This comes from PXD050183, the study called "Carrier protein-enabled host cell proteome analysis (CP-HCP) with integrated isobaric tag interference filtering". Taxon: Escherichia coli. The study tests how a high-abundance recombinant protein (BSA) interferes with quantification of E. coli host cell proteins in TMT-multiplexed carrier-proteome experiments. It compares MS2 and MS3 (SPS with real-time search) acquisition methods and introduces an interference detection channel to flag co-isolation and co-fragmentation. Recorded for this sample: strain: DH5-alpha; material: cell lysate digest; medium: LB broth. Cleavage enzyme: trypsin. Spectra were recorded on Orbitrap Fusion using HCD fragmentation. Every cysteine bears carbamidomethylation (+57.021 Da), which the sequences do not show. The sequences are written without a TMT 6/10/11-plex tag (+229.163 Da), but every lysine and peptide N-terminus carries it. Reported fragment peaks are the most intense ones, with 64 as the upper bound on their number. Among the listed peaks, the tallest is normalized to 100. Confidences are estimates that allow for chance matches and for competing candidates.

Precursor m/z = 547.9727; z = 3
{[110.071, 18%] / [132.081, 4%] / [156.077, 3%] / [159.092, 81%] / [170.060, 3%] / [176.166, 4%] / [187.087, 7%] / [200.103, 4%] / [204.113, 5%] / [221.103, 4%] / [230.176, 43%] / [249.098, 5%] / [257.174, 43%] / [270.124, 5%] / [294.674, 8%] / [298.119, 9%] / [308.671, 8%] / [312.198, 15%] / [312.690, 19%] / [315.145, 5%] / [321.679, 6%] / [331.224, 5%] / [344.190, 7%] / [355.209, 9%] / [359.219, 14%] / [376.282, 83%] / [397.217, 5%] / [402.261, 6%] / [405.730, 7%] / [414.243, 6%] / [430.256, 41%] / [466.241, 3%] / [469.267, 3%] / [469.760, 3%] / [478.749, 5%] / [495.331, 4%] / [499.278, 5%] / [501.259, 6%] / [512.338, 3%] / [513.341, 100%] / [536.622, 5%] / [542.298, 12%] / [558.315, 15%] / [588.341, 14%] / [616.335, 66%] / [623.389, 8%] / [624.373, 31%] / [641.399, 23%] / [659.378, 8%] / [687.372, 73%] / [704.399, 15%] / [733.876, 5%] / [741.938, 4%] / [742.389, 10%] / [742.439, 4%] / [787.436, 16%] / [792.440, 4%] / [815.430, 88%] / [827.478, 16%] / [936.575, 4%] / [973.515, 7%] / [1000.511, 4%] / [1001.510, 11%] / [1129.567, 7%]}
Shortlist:
- EAWAQWQHK	99%
Formula: C71[13C]8H114N18[15N]2O18; Precursor error: +8.1 ppm; Matched intensity: 77%; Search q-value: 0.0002; Order not shown by the fragments: none
Peak labels: 513.341 -> y2, 815.430 -> b5, 376.282 -> y1, 159.092 -> imm W, 687.372 -> b4, 616.335 -> b3, 257.174 -> y2++, 430.256 -> b2, 624.373 -> y3-NH3, 641.399 -> y3, 312.690 -> y3-NH3++, 110.071 -> imm H, 787.436 -> a5, 827.478 -> y4, 588.341 -> a3, 359.219 -> b1, 542.298 -> precursor-NH3+++, 1001.510 -> b6, 623.389 -> y3-H2O, 659.378 -> a4, 405.730 -> y4-NH3++, 973.515 -> a6, 1129.567 -> b7, 402.261 -> a2, 414.243 -> y4++, 331.224 -> a1, 495.331 -> y2-H2O, 200.103 -> internal-AQ, 469.760 -> y5-NH3++